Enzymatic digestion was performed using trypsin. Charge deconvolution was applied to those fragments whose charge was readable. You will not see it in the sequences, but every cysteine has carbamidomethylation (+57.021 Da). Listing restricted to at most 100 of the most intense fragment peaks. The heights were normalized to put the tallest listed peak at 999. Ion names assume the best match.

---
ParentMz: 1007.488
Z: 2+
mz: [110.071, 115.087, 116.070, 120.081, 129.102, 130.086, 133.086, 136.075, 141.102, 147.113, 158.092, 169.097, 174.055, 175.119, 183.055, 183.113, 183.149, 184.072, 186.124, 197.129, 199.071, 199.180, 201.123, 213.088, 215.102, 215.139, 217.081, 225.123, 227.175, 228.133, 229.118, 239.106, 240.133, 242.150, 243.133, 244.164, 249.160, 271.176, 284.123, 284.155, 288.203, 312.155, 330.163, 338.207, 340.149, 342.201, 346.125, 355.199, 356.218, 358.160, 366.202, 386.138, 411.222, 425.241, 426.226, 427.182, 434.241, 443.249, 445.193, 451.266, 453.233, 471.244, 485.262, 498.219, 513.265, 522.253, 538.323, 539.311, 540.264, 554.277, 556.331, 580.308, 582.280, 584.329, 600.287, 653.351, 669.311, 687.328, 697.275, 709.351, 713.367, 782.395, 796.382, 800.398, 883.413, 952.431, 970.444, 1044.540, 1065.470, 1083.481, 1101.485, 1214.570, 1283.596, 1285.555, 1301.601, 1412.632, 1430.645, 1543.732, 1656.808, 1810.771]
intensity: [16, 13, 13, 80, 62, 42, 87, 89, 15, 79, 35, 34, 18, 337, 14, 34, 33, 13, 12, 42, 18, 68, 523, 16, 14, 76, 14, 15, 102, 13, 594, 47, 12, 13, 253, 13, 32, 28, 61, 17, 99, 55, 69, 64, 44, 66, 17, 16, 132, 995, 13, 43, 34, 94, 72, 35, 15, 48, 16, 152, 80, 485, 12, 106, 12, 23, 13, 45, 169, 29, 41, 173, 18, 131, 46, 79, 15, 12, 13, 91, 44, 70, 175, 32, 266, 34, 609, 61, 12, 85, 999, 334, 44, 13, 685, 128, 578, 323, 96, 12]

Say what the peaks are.
| m/z | ion |
|---|---|
| 1101.49 | y9 |
| 358.16 | b3 |
| 1301.60 | y11 |
| 970.44 | y8 |
| 229.12 | b2 |
| 1430.65 | y12 |
| 201.12 | a2 |
| 471.24 | b4 |
| 175.12 | y1 |
| 1214.57 | y10 |
| 1543.73 | y13 |
| 883.41 | y7 |
| 243.13 | LE internal |
| 796.38 | y6 |
| 580.31 | y4 |
| 451.27 | y3 |
| 356.22 | LEL internal |
| 584.33 | b5 |
| 1412.63 | y12-18 |
| 227.18 | LL internal |
| 288.20 | y2 |
| 1656.81 | y14 |
| 709.35 | y5 |
| 136.08 | imm(Y) |
| 1083.48 | y9-18 |
| 453.23 | b4-18 |
| 215.14 | LE-28 internal |
| 782.40 | b7-18 |
| 330.16 | a3 |
| 199.18 | LL-28 internal |
| 338.21 | LEL-18 internal |
| 443.25 | a4 |
| 1283.60 | y11-18 |
| 340.15 | b3-18 |
| 713.37 | b6 |
| 556.33 | a5 |
| 158.09 | y1-17 |
| 952.43 | y8-18 |
| 800.40 | b7 |
| 271.18 | y2-17 |
| 199.07 | ES-18 internal |
| 346.13 | SEE internal |
| 225.12 | LE-18 internal |
| 434.24 | y3-17 |
| 217.08 | ES internal |
| 485.26 | ELLE internal |

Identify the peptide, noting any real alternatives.
DLELLESIMSSSEEYLR, very high

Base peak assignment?
The ion observed at m/z 1101.485 is y9. It represents the last 9 residues (MSSSEEYLR), charge 1+.

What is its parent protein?
Unconventional myosin-IXa isoform X1 (LOC118274396, A0A9R0DC63, Spodoptera frugiperda), residues 1215 to 1231 (not unique: other genes encoding it, 1).